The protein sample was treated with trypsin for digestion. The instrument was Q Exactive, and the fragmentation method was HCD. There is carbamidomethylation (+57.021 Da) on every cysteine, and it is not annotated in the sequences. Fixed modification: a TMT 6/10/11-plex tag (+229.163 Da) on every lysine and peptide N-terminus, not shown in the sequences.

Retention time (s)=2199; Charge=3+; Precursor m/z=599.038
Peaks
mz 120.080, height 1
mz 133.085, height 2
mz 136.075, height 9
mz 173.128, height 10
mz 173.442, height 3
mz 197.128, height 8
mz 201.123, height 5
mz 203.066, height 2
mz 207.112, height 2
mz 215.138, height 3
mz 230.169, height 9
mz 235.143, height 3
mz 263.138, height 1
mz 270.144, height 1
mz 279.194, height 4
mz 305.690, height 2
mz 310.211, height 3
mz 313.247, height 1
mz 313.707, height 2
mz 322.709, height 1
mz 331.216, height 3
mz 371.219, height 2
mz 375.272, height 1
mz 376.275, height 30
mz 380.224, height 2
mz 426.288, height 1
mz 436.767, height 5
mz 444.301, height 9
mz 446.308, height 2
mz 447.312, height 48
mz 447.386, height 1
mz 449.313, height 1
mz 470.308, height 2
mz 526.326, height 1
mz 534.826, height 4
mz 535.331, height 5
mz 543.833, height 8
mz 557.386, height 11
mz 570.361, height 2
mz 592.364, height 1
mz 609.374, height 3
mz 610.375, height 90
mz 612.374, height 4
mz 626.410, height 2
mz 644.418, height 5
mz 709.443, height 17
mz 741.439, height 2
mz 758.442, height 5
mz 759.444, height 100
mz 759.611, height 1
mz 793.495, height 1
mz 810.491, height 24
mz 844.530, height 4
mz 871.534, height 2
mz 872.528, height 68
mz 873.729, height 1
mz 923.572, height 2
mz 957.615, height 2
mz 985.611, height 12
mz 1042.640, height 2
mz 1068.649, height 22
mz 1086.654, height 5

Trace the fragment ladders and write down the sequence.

Precursor neutral mass is 1794.092 Da (m/z 599.038, charge state 3+).

Reading from the C-terminal end, the y series starts at water plus a proton (19.018):
y1 376.275: +357.257 = K(+229.16)
y2 447.312: +71.037 = A
y3 610.375: +163.063 = Y
y4 709.443: +99.068 = V
y5 810.491: +101.048 = T
y6 923.572: +113.081 = L/I
The last y ion falls 871.53 short of MH+, which corresponds to residues left unassigned

b series, reading in from the N-terminus, initial value a proton (1.007):
b1 331.216: +330.209 = T with the terminal +229.16
b2 444.301: +113.085 = L/I
b3 557.386: +113.085 = L/I
b4 644.418: +87.032 = S
b5 759.444: +115.026 = D
b6 872.528: +113.084 = L/I
b7 985.611: +113.083 = L/I
b8 1086.654: +101.043 = T

So the match is TILSDLITVYAK, and its mass works out to 1794.091 Da. Note that the steps do not separate L from I.

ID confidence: 99%
Ion assignments:
136.075: Imm-Y
173.128: LS-CO internal
197.128: IT-H2O internal
201.123: LS internal
203.066: SD internal
215.138: IT internal
230.169: tag ion
235.143: VY-CO internal
263.138: VY internal
305.690: y3²⁺
331.216: b1
376.275: y1
426.288: b2-H2O
444.301: b2
447.312: y2
557.386: b3
592.364: y3-H2O
610.375: y3
626.410: b4-H2O
644.418: b4
709.443: y4
741.439: b5-H2O
759.444: b5
810.491: y5
844.530: a6
872.528: b6
923.572: y6
957.615: a7
985.611: b7
1068.649: b8-H2O
1086.654: b8